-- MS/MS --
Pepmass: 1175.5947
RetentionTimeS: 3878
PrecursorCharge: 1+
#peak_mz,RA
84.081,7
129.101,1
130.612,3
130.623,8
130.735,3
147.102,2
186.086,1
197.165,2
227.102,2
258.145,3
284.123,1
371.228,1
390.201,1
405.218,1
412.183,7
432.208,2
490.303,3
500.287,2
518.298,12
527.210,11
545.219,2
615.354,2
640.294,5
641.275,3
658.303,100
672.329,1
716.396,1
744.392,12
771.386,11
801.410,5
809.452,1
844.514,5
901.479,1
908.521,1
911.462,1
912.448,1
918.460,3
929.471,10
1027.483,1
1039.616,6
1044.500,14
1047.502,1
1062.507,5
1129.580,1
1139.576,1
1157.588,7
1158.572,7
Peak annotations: 84.081 (K-NH3 immonium); 186.086 (int. GQ); 227.102 (int. PE); 258.145 (b2); 284.123 (int. PEG); 390.201 (int. EFL); 412.183 (int. PEGQ); 432.208 (y4); 490.303 (a4); 518.298 (b4); 527.210 (int. PEGQD); 615.354 (b5); 640.294 (y6-H2O); 641.275 (y6-NH3); 658.303 (y6); 716.396 (a6); 744.392 (b6); 771.386 (y7); 801.410 (b7); 901.479 (a8); 911.462 (b8-H2O); 912.448 (b8-NH3); 918.460 (y8); 929.471 (b8); 1044.500 (b9); 1047.502 (y9); 1157.588 (p-H2O); 1158.572 (p-NH3)
Proposed peptide: KEFLPEGQDI
Probability correct: 99%
Modifications: none
Formula: C53H82N12O18
Calculated mass: 1174.5870 Da
Precursor error: +0.4 ppm
Explained intensity: 83%
Neutral mass: 1174.587 Da
Order taken from the database: none

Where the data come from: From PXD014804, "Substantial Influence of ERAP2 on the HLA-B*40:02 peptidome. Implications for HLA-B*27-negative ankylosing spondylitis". The analysed material came from Homo sapiens. The sample: strain: HMy2.C1R transfected with HLA-B*40:02; material: B lymphoblastoid cells; extract: HLA class I-bound peptides (W6/32 immunoaffinity, acid elution). Digestion: none; peptides measured without protease treatment. Fragmentation: HCD; instrument: Q Exactive.